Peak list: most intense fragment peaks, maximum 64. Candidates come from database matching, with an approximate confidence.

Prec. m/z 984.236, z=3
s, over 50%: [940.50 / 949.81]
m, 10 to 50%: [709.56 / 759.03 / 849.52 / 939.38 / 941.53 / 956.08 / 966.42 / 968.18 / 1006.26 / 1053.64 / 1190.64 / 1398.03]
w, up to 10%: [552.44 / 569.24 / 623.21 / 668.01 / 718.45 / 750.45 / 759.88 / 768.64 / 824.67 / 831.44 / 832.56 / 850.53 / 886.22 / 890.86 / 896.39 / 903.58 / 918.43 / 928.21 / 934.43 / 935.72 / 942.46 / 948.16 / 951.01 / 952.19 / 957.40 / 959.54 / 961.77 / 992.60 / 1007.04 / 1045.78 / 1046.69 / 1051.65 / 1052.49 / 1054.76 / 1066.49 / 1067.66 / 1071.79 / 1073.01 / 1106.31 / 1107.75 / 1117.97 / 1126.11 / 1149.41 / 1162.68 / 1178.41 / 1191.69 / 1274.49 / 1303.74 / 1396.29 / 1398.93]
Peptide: [+304.2071]-VTTGSVPVSMATVIIHIPQYTK[+304.2071] (confidence 90%)
Formula: C122[13C]14H226N28[15N]4O37S | Calculated mass: 2949.6858 Da | Intensity explained: 52% | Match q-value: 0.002 | Organism: Homo sapiens | Observed mass: 2949.686 Da
Fragment annotation: 552.44 [y2]; 940.50 [y5]; 1053.64 [y6]; 1190.64 [y7]; 1303.74 [y8]; 1051.65 [y16(2+)]; 1274.49 [y21(2+)]; 750.45 [b5]; 849.52 [b6]; 668.01 [b11(2+)]; 718.45 [b12(2+)]; 949.81 [b16(2+)]; 1006.26 [b17(2+)]; 831.44 [b6-H2O]; 832.56 [b6-H2O+i]; 850.53 [b6+i]; 941.53 [y5+i]; 1191.69 [y7+i]

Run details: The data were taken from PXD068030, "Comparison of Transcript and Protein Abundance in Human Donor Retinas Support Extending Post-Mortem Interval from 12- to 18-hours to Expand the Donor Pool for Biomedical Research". Sample from Homo sapiens. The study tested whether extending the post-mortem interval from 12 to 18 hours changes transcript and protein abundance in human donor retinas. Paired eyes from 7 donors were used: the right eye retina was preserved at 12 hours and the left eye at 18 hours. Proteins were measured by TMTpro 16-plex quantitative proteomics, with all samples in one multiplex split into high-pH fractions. Sample conditions: material: retina (macular punch inferior to fovea); mixed in multiplex: post-mortem interval 12 h and 18 h, 7 donors; fraction: high pH fraction 35% acetonitrile. Proteins were proteolysed with trypsin. Data were collected with CID fragmentation on Orbitrap Eclipse. Expect fragment mass errors of up to 0.5 m/z.